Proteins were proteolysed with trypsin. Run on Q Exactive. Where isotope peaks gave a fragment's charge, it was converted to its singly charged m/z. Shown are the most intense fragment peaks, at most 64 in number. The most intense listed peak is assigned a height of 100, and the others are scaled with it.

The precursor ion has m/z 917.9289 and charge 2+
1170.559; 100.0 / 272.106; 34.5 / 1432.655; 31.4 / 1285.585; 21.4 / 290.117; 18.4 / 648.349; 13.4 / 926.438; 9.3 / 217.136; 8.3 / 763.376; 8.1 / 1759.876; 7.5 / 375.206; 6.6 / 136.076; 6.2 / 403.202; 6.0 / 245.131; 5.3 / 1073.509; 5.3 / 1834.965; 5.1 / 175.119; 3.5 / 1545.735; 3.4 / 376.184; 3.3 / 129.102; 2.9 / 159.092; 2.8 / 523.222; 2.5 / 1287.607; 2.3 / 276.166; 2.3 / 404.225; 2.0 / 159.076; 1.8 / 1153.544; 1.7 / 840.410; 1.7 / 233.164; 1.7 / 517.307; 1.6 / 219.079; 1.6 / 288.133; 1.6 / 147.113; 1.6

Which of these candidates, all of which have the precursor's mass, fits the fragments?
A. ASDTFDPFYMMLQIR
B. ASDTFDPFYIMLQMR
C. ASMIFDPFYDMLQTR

ASMIFDPFYDMLQTR, candidate C. Per candidate, the matched b and y ions number 2 for A, 2 for B and 15 for C.

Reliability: firm, 99%
Marked peaks:
136.076: Imm-Y
159.076: b2
175.119: y1
217.136: internal MI-CO
219.079: internal SM
245.131: internal MI
272.106: b3-H2O
276.166: y2
290.117: b3
375.206: a4
376.184: internal IFD
403.202: b4
404.225: y3
517.307: y4
523.222: internal DPFY
648.349: y5
763.376: y6
926.438: y7
1073.509: y8
1153.544: y9-NH3
1170.559: y9
1285.585: y10
1432.655: y11
1545.735: y12